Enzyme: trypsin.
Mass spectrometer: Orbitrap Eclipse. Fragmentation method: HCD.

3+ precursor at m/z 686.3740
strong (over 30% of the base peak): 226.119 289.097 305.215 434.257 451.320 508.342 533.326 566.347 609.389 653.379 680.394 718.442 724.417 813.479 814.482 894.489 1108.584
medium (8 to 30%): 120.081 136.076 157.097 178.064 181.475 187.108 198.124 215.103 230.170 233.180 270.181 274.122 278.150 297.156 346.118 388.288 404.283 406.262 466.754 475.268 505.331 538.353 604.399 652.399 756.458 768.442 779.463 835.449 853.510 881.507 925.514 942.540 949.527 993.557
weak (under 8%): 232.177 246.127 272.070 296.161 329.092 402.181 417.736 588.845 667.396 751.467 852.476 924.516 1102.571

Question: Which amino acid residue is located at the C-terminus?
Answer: K, that is, lysine.

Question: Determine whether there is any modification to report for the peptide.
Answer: Yes; a TMTpro tag on the N-terminus and a TMTpro tag on K13.

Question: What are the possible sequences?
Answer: [+304.2071]-EVFVDVDPQASDK[+304.2071]
Confidence: 99%

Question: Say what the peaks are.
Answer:
- y1, 451.320
- y2, 566.347
- y3, 653.379
- y4, 724.417
- y5, 852.476
- y6, 949.527
- y6^2, 475.268
- b1, 434.257
- b2, 533.326
- b3, 680.394
- b4, 779.463
- b5, 894.489
- b6, 993.557
- b7, 1108.584
- y5-17, 835.449
- y5-18^2, 417.736
- y6-17^2, 466.754
- a1, 406.262
- a2, 505.331
- a3, 652.399
- a4, 751.467
- int VD-28, 187.108
- int PQ-28, 198.124
- int VD, 215.103
- int PQ, 226.119
- int PQA, 297.156
- immonium F, 120.081
- intact tag, 305.215

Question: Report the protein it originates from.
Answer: Protein arginine methyltransferase NDUFAF7, mitochondrial (Ndufaf7, Q9CWG8, Mus musculus), residues 230 to 242.

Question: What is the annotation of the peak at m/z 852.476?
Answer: What appears at m/z 852.476 is y5, namely the last 5 residues (QASDK), charge 1+.

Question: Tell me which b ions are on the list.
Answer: b1, b2, b3, b4, b5, b6 and b7.

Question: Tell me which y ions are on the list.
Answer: y1, y2, y3, y4, y5 and y6.